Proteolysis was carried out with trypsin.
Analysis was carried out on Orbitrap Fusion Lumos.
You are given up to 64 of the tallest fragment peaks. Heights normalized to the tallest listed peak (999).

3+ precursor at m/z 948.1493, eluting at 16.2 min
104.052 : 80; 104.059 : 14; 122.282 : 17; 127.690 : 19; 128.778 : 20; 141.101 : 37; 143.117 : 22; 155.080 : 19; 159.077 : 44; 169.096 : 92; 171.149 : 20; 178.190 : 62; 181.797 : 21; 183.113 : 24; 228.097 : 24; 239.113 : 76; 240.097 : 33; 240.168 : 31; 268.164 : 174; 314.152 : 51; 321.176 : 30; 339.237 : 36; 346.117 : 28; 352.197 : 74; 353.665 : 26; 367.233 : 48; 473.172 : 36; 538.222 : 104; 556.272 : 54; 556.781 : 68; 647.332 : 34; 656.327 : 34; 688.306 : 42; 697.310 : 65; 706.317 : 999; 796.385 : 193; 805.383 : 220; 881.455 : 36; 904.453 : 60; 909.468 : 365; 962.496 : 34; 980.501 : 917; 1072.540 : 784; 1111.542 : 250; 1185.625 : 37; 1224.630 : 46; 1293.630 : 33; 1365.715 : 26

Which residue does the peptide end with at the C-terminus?
Residue: lysine (K).

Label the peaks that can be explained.
y3 at 321.176 | y5 at 538.222 | y7 at 706.317 | y7++ at 353.665 | y8 at 805.383 | y9 at 904.453 | y11 at 1072.540 | y12 at 1185.625 | b2 at 239.113 | b3 at 352.197 | b6 at 697.310 | b7 at 796.385 | b8 at 909.468 | b9 at 980.501 | b10 at 1111.542 | b10++ at 556.272 | b11 at 1224.630 | b12++ at 656.327 | y7-H2O at 688.306 | b9-H2O at 962.496 | b12-H2O++ at 647.332 | PA-CO internal at 141.101 | SA internal at 159.077 | PA internal at 169.096 | PAV internal at 268.164 | PAVV internal at 367.233 | immonium M at 104.052

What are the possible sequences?
THLSEEVLAMLSASSTLPAVVPAGC[+57.0215]SSK
Conf.: firm, 99%

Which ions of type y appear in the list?
y3, y5, y7, y8, y9, y11 and y12.